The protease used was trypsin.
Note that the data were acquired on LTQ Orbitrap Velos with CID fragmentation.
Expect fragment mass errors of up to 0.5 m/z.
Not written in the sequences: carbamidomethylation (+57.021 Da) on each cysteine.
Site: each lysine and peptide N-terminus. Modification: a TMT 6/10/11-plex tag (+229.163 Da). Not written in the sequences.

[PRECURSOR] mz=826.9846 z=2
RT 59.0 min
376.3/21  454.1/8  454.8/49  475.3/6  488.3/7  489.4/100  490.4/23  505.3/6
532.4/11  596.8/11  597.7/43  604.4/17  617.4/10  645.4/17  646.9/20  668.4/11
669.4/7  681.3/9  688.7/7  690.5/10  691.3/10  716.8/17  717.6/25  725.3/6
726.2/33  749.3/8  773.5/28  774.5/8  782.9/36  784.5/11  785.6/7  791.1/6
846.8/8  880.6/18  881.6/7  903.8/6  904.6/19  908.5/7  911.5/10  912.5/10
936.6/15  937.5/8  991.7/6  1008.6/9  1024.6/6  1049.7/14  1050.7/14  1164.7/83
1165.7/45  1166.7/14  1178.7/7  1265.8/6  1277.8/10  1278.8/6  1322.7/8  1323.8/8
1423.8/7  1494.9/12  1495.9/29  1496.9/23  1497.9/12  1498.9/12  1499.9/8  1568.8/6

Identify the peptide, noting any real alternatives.
TGSGLQYLDLK (secure, 99%)

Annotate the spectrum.
376.3 -> y1+; 489.4 -> y2+; 604.4 -> y3+; 717.6 -> y4+; 880.6 -> y5+; 1008.6 -> y6+; 1178.7 -> y8+; 1265.8 -> y9+; 1322.7 -> y10+; 475.3 -> b3+; 532.4 -> b4+; 645.4 -> b5+; 773.5 -> b6+; 936.6 -> b7+; 1049.7 -> b8+; 1164.7 -> b9+; 1277.8 -> b10+; 991.7 -> y6-NH3+; 617.4 -> a5+; 908.5 -> a7+; 490.4 -> y2+ M+1; 774.5 -> b6+ M+1; 881.6 -> y5+ M+1; 937.5 -> b7+ M+1; 1165.7 -> b9+ M+1; 1278.8 -> b10+ M+1; 1323.8 -> y10+ M+1